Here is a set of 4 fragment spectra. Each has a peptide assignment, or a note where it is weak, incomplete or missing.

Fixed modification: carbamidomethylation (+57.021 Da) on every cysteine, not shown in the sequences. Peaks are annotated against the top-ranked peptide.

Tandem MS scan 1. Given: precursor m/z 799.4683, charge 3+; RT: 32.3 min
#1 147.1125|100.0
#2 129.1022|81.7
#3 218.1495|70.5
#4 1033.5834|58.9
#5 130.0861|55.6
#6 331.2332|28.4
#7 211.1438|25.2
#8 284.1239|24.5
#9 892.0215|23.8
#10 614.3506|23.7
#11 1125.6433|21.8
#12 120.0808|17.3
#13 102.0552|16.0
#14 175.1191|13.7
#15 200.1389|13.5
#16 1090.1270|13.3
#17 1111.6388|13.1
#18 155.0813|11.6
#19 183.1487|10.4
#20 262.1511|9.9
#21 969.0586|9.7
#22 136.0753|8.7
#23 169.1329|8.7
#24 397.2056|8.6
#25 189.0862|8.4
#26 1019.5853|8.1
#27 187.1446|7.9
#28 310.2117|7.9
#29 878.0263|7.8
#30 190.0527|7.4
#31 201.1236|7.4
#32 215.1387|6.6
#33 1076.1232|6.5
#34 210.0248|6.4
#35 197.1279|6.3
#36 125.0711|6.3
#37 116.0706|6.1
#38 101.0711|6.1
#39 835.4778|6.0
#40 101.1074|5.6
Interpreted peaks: 147.11 (y1) | 218.15 (y2) | 331.23 (y3) | 614.35 (y6) | 189.09 (b2) | 835.48 (b15 2+) | 892.02 (b16 2+) | 969.06 (b18 2+) | 1033.58 (b19 2+) | 1090.13 (b20 2+) | 1125.64 (b21 2+) | 129.10 (y1-H2O) | 130.09 (y1-NH3) | 200.14 (y2-H2O) | 201.12 (y2-NH3) | 155.08 (internal PG) | 183.15 (internal LP-CO) | 187.14 (internal TI-CO) | 197.13 (internal TI-H2O) | 211.14 (internal LP) | 215.14 (internal TI) | 284.12 (internal PGE) | 397.21 (internal LPGE) | 101.07 (imm(Q)) | 101.11 (imm(K)) | 102.06 (imm(E))
Putative IDs:
1. STITSREIQTAVRLLLPGELAK (probable, 90%)
Modifications: none | Chemical formula: C105H186N30O33 | Bond coverage: 7 of 21

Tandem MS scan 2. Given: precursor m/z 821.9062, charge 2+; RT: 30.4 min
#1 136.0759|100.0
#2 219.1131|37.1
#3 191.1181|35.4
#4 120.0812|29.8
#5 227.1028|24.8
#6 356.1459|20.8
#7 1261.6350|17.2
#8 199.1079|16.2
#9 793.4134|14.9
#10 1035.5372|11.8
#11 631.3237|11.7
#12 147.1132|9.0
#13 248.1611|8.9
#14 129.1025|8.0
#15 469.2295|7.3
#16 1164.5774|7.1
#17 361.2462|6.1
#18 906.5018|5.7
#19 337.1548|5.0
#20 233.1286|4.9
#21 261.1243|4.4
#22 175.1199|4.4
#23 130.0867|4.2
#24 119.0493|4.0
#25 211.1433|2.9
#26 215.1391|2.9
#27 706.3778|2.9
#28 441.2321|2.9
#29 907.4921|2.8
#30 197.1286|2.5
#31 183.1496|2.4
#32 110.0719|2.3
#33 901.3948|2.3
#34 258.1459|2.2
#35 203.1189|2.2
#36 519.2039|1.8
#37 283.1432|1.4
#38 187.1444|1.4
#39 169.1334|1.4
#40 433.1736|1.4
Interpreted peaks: 147.11 (y1) | 248.16 (y2) | 361.25 (y3) | 706.38 (y6) | 793.41 (y7) | 906.50 (y8) | 1035.54 (y9) | 1164.58 (y10) | 1261.64 (y11) | 631.32 (y11 2+) | 219.11 (b2) | 129.10 (y1-H2O) | 130.09 (y1-NH3) | 191.12 (a2) | 187.14 (internal LT-CO) | 197.13 (internal LT-H2O) | 199.11 (internal PE-CO) | 215.14 (internal LT) | 227.10 (internal PE) | 233.13 (internal YP-CO) | 261.12 (internal YP) | 356.15 (internal PEE) | 433.17 (internal SS[Formyl]MV) | 469.23 (internal PEEI) | 120.08 (imm(F)) | 136.08 (imm(Y))
Putative IDs:
1. AFYPEEISS[Formyl]MVLTK (likely, 80%)
2. AFYPEEIS[Formyl]SMVLTK (unlikely, 5%)

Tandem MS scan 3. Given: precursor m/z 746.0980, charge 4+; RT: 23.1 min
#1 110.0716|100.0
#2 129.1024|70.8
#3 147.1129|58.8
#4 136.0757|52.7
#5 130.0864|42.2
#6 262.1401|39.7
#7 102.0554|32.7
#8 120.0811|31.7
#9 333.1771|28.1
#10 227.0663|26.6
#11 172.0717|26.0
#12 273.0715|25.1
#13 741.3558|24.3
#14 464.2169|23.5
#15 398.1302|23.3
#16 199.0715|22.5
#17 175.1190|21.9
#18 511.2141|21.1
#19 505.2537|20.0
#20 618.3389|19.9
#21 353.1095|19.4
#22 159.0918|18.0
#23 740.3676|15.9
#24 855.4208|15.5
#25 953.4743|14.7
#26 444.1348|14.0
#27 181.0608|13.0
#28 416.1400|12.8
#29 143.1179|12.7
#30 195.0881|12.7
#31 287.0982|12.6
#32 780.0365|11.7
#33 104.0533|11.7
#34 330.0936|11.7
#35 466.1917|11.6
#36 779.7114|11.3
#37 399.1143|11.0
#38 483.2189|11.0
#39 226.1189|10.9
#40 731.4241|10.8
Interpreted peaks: 147.11 (y1) | 262.14 (y2) | 333.18 (y3) | 855.42 (y7) | 416.14 (b4) | 129.10 (y1-H2O) | 130.09 (y1-NH3) | 227.07 (b2-H2O) | 398.13 (b4-H2O) | 399.11 (b4-NH3) | 511.21 (b5-H2O) | 102.06 (a1) | 172.07 (internal GN) | 195.09 (internal GH) | 287.10 (internal DGN) | 104.05 (imm(M)) | 110.07 (imm(H)) | 136.08 (imm(Y))
Putative IDs:
1. EDGNILGHKLEYNYNS[Formyl]HNVYIM[Oxidation]ADK (unlikely, 10%)
2. [Formyl]-EDGNILGH[Oxidation]KLEYNYNSHNVYIMADK (unlikely, 10%)
3. [Formyl]-EDGNILGHKLEYNYNSH[Oxidation]NVYIMADK (unlikely, 10%)

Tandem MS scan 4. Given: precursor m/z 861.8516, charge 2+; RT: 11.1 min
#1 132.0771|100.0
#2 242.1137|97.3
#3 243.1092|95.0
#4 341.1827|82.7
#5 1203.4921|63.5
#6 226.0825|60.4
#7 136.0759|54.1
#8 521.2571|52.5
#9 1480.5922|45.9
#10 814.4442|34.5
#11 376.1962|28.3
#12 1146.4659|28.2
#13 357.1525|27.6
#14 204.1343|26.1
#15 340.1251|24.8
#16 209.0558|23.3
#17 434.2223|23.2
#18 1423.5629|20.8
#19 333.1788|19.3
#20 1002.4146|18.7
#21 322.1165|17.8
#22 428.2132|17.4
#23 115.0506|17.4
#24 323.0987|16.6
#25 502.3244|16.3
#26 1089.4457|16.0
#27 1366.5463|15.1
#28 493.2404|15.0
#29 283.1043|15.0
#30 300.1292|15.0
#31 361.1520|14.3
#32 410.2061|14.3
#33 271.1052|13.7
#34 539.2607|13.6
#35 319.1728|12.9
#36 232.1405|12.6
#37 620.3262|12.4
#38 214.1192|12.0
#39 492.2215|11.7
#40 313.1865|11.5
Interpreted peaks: 232.14 (y2) | 319.17 (y3) | 376.20 (y4) | 539.26 (y5) | 1002.41 (y10) | 1089.45 (y11) | 1146.47 (y12) | 1203.49 (y13) | 1366.55 (y14) | 1423.56 (y15) | 1480.59 (y16) | 243.11 (b2) | 300.13 (b3) | 357.15 (b4) | 226.08 (b2-NH3) | 283.10 (b3-NH3) | 340.13 (b4-NH3) | 115.05 (internal GG) | 136.08 (imm(Y))
Putative IDs:
1. NQGGYGGSS[Formyl]SSSSYGSGR (unlikely, 20%)
2. NQGGYGGSSS[Formyl]SSSYGSGR (unlikely, 20%)
3. NQGGYGGSSSS[Formyl]SSYGSGR (unlikely, 15%)
4. NQGGYGGSSSSS[Formyl]SYGSGR (unlikely, 15%)

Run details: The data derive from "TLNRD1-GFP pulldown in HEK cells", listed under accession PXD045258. The sample analysed here came from Homo sapiens. Protease: trypsin. Instrument = Orbitrap Fusion Lumos; fragmentation = HCD.